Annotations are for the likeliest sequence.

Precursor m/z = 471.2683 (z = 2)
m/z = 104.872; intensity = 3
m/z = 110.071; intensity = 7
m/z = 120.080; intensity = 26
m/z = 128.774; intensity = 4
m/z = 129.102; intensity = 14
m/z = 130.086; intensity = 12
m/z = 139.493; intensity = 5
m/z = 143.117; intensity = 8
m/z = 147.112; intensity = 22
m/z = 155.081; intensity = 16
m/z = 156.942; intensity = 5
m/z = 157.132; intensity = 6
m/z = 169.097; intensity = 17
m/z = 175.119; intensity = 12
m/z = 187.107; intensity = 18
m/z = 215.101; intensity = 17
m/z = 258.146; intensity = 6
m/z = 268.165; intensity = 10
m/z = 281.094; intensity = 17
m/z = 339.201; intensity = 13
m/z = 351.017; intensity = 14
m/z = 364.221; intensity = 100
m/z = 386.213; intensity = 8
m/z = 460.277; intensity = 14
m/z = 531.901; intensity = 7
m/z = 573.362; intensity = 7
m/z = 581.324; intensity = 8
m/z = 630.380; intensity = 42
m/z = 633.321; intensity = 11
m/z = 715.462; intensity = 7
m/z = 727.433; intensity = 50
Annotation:
147.11,y1 +K
460.28,y4 +ALE
573.36,y5 +L
630.38,y6 +G
727.43,y7 +P
364.22,y7^2
215.10,b2 +VD
129.10,y1-H2O
130.09,y1-NH3
258.15,y2-H2O
187.11,a2
155.08,int(PG)
268.17,int(PGL)
339.20,int(PGLA)
581.32,int(PGLALE)
Candidate: VDPGLALEK
Chance of being right: 99%
Mods: none; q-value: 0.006; Residues the ladder does not order: V1-D2, A6-E8

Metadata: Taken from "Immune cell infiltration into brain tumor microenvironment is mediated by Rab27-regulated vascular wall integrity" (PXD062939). Species of origin: Mus musculus. Sample conditions: genotype: Rab27a/b double heterozygous; time: 3 months of age. Enzymatic digestion was performed using trypsin. The measurements were made on Orbitrap Fusion.